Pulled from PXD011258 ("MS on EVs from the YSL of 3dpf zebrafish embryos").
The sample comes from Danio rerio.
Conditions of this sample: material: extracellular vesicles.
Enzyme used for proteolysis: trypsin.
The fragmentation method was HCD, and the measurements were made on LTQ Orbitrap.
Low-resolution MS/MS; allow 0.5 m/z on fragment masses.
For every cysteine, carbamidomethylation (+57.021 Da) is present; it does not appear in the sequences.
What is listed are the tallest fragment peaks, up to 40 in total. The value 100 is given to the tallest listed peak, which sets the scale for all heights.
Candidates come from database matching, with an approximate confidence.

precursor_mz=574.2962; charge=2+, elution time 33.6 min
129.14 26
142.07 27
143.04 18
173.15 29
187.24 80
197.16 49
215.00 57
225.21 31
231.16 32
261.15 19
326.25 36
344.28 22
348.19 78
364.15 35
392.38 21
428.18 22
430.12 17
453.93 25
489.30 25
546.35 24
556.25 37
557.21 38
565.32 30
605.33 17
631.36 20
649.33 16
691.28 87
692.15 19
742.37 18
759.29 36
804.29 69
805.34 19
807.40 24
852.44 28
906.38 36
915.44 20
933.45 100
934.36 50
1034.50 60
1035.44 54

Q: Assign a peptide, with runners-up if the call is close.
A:
1. ITELSDENVK - 99%

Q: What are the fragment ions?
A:
129.14  y_1-H2O+
187.24  a_2+
197.16  b_2-H2O+
215.00  b_2+
344.28  b_3+
489.30  y_4+
565.32  precursor-H2O++
691.28  y_6+
692.15  y_6+ M+1
804.29  y_7+
805.34  y_7+ M+1
915.44  y_8-H2O+
933.45  y_8+
934.36  y_8+ M+1
1034.50  y_9+

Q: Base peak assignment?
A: At m/z 933.45 the ion is y_8+, which denotes the last 8 residues (ELSDENVK), charge 1+.

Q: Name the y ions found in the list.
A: y4, y6, y7, y8 and y9.

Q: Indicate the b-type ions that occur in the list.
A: b2 and b3.

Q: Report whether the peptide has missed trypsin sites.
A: None were missed.